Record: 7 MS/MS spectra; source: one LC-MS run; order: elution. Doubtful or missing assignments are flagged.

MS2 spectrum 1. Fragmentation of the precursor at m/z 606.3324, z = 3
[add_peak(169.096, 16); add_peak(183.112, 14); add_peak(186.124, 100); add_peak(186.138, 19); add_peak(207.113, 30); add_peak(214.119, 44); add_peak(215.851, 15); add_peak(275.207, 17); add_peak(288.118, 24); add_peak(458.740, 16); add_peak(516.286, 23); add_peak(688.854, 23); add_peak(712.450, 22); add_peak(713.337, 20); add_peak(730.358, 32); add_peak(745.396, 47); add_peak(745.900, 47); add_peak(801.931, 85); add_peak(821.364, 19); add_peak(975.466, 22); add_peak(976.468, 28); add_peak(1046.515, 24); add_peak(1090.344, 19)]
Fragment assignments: {"y2 +KK": 275.21, "y13^2": 745.40, "y14^2 +I": 801.93, "b2 +NV": 214.12, "b13-NH3^2": 713.34, "a2": 186.12, "y13^2 M+1": 745.90}
Call: NVITSERPSTEDIVKK at M+1
Probability: 60%

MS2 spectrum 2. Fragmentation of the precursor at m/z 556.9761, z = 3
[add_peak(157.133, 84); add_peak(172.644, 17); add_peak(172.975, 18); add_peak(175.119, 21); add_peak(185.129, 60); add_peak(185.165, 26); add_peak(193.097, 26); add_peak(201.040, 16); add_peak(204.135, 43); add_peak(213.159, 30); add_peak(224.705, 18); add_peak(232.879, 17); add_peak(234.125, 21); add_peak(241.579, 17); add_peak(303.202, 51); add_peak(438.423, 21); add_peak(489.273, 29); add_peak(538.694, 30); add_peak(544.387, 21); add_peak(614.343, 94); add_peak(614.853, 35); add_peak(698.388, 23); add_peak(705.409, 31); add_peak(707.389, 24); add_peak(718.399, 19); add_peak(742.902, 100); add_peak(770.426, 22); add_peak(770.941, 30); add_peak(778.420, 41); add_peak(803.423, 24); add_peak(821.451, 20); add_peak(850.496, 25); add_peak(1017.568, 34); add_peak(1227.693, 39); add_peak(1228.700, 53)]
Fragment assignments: no assignments
Call: unassigned

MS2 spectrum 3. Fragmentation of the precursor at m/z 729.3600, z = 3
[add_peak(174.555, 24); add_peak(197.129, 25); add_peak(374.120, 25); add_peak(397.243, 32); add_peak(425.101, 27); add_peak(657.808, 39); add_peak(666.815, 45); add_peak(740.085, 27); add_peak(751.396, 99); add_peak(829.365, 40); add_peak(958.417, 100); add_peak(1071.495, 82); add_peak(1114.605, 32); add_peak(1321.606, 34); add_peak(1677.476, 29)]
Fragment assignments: {"y6": 751.40, "b7": 829.37, "b8 +E": 958.42, "b9 +L": 1071.50, "b11 +YS": 1321.61, "EDE internal": 374.12}
Call: RGEIEDEELYSLPYTKDK at M+1
Probability: 90%
Calculated monoisotopic mass: 2184.0586 Da
Bond coverage: 5 of 17

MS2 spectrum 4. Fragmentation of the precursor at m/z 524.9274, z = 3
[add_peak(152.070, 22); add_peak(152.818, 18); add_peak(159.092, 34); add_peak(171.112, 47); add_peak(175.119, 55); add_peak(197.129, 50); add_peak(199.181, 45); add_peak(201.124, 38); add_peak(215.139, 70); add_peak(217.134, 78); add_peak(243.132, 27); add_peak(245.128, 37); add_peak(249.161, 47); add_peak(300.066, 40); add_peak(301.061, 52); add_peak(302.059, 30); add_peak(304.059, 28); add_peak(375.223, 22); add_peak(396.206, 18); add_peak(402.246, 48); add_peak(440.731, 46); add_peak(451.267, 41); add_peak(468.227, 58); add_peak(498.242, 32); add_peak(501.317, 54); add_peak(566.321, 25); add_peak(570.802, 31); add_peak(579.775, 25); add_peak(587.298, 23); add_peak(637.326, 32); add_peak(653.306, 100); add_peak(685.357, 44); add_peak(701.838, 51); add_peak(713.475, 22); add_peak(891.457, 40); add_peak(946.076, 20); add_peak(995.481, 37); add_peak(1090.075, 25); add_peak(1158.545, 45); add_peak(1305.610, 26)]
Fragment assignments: {"y1 +R": 175.12, "y3 +LY": 451.27, "y4 +E(+57.02)": 637.33, "y6^2 +DK": 440.73, "y7 +D": 995.48, "y7^2": 498.24, "y8 +Y": 1158.55, "y8^2": 579.78, "y9 +F": 1305.61, "y9^2": 653.31, "y10^2 +P": 701.84, "y10^3": 468.23, "b2 +GI": 171.11}
Call: GIPFYDDKE(+57.02)LYR
Probability: 65%
Could also be: GIPFYDD(+57.02)KELYR - 5%
Positional isomers that this scan does not fully resolve.

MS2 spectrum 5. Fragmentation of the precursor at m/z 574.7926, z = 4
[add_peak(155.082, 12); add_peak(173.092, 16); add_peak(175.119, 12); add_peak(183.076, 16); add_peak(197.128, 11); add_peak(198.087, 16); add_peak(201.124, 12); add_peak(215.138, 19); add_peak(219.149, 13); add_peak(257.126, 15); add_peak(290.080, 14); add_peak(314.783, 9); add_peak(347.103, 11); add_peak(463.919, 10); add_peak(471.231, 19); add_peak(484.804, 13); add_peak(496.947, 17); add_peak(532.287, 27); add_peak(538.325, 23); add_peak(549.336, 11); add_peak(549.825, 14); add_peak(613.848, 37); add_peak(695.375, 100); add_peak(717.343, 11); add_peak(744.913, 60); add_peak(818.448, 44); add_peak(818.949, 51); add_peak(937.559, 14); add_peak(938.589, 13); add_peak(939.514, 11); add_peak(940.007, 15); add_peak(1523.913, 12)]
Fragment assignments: {"y1 +R": 175.12, "y8^2": 484.80, "y10^2 +EE": 613.85, "y11^2 +Y": 695.38, "y11^3": 463.92, "y12^2 +V": 744.91, "y12^3": 496.95, "y13^2 +F": 818.45, "y15^2 +EL": 939.51, "b2-H2O": 183.08, "a2": 173.09, "C(+57.02)E internal": 290.08, "GC(+57.02)E internal": 347.10, "y13^2 M+1": 818.95, "y15^2 M+1": 940.01}
Call: EAGC(+57.02)ELFVYEEGKLREPLR at M+1
Probability: 90%
Calculated monoisotopic mass: 2294.1365 Da
Bond coverage: 7 of 18

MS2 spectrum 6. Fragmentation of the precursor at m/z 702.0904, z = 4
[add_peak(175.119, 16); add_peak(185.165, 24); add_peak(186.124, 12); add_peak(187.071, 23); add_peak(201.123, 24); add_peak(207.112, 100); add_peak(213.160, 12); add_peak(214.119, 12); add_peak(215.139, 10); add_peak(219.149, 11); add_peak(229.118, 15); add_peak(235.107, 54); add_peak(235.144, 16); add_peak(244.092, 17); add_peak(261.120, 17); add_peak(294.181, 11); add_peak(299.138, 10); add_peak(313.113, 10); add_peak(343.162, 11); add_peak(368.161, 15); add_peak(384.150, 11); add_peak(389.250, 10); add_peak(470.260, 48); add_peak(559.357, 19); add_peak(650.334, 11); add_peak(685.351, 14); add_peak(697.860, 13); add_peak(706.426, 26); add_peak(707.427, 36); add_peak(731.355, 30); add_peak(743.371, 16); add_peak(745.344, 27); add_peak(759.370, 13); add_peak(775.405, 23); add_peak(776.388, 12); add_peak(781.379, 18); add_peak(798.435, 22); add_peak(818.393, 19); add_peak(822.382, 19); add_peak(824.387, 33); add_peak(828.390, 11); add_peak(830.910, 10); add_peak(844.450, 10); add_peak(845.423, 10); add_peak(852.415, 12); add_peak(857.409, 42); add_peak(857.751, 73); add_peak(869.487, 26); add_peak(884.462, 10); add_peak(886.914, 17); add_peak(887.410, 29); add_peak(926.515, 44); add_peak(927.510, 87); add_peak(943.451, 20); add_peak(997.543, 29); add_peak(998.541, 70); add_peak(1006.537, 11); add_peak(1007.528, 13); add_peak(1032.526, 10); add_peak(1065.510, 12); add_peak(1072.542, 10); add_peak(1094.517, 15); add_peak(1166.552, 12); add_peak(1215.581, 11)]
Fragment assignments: {"y4": 470.26, "y6 +SQ": 685.35, "y7 +L": 798.44, "y8 +A": 869.49, "y9 +H": 1006.54, "y10 +C(+57.02)": 1166.55, "y14^2": 822.38, "y15^2 +E": 886.91, "y16^2 +I": 943.45, "y19^3 +VDK": 743.37, "y20^3 +N": 781.38, "y21^3 +E": 824.39, "y22^3 +V": 857.41, "b2 +AY": 235.11, "b9": 1032.53, "a2": 207.11, "VEN internal": 343.16, "y22^3 M+1": 857.75, "y15^2 M+1": 887.41}
Call: AYVENVDKIEGC(+57.02)FLC(+57.02)HALSQPPEK at M+1
Probability: 98%
Calculated monoisotopic mass: 2803.3309 Da
Bond coverage: 13 of 23

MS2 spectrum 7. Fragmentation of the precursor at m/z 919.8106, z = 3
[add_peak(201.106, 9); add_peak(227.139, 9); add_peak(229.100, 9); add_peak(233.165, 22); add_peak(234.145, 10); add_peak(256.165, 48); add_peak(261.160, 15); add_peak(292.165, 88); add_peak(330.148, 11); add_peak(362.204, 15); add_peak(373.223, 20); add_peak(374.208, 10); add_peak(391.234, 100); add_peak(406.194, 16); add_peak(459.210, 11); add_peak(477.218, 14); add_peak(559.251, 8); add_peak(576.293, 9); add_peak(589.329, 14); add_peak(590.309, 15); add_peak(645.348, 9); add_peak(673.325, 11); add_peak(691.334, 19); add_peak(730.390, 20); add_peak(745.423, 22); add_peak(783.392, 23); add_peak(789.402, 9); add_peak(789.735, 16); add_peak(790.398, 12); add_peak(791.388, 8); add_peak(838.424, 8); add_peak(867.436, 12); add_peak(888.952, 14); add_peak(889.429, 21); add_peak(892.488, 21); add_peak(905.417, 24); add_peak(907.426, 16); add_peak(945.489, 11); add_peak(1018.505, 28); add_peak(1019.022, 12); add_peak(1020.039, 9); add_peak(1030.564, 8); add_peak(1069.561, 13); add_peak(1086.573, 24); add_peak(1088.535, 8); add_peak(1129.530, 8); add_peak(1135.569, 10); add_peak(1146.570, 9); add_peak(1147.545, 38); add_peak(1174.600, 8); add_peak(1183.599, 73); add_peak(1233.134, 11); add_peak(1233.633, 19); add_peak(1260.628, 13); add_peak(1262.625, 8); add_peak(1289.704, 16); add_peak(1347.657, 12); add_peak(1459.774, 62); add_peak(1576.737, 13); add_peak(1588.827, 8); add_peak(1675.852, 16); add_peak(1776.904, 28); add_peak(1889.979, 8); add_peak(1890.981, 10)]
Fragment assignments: {"y2 +SK": 234.15, "y4 +GA": 362.20, "y7 +GGI": 589.33, "y9 +GV": 745.42, "y10 +F": 892.49, "y12 +GH": 1086.57, "y15 +PYL": 1459.77, "y15^2": 730.39, "y16 +E": 1588.83, "y17 +S": 1675.85, "y17^2": 838.42, "y18 +T": 1776.90, "y18^2": 888.95, "y19 +I": 1889.98, "y19^2": 945.49, "y20^2 +F": 1019.02, "y21^2 +T": 1069.56, "y23^2 +PM": 1183.60, "y23^3": 789.40, "y24^2 +V": 1233.13, "b2 +YK": 292.17, "b3 +V": 391.23, "b7": 867.44, "y23-H2O^2": 1174.60, "b3-H2O": 373.22, "b3-NH3": 374.21, "b10-NH3^2": 576.29, "PM-CO internal": 201.11, "PM internal": 229.10, "FI-CO internal": 233.17, "FI internal": 261.16, "PMT internal": 330.15, "PMTF internal": 477.22, "y23^3 M+1": 789.74, "y24^2 M+1": 1233.63, "y19 M+1": 1890.98}
Call: YKVPMTFITSEPYLGHFGVGGIGASK at M+1
Probability: 99%
Calculated monoisotopic mass: 2755.4044 Da
Bond coverage: 15 of 25

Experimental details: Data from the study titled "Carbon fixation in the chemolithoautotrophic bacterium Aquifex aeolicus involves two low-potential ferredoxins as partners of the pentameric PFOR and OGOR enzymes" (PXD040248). Organism(s): Aquifex aeolicus. Sample conditions: strain: VF5; material: cells; medium: SME mineral medium with H2/CO2 and thiosulfate; time: late exponential phase; extract: soluble fraction. Enzyme: trypsin. Peptides were fragmented with HCD and the spectra were recorded on Q Exactive.